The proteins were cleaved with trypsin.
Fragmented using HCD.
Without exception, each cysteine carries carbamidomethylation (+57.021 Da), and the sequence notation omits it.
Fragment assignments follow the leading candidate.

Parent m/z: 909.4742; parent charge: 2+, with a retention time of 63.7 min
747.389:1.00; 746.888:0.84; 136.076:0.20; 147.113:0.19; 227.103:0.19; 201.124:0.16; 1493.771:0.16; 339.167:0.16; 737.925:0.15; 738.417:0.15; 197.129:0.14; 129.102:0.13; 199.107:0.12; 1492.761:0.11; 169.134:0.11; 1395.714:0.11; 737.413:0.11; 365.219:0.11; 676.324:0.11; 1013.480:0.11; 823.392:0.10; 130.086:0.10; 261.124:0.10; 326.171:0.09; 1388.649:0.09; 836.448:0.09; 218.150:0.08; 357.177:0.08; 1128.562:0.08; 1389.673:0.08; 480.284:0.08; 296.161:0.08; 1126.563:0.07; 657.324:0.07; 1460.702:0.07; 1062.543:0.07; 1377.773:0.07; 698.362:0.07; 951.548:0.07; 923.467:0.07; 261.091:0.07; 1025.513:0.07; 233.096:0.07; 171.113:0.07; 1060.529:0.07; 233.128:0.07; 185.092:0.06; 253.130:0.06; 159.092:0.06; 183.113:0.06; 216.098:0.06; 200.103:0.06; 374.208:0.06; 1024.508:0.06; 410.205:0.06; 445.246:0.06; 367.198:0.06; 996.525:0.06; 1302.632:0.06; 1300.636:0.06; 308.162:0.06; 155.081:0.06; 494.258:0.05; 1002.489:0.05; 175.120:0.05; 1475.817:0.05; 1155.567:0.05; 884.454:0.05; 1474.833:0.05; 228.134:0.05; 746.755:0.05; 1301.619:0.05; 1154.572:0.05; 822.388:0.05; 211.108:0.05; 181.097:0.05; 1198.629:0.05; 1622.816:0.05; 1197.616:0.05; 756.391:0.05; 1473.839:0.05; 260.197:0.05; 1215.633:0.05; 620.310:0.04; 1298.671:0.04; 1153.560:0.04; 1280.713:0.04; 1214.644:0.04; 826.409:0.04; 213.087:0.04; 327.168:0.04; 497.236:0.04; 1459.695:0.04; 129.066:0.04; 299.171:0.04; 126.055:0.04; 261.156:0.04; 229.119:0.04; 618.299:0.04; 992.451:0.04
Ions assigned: 147.113 y1, 218.150 y2, 365.219 y3, 494.258 y4, 657.324 y5, 756.391 y6, 884.454 y7, 1197.616 y10, 1298.671 y11, 1395.714 y12, 698.362 y12^2, 1492.761 y13, 746.888 y13^2, 197.129 b2, 326.171 b3, 1062.543 b10, 129.102 y1-18, 130.086 y1-17, 201.124 y2-17, 308.162 b3-18, 169.134 a2, 296.161 internal-PPT, 339.167 internal-EQV-18, 357.177 internal-EQV, 367.198 internal-PPTA, 480.284 internal-PPTAI, 136.076 Imm-Y, 747.389 y13^2 M+1, 1198.629 y10 M+1, 1493.771 y13 M+1
Possible sequences:
  VPEPPTAIEQVYEFAK, near certain, 99%
Mods: none
Molecular formula: C85H128N18O26
Calculated monoisotopic mass: 1816.9247 Da
Precursor error: +5.0 ppm
Backbone bonds with an ion: 12 of 15
Observed mass: 1816.934 Da
Order not fixed by the main ion series: V1-P2, A7-E9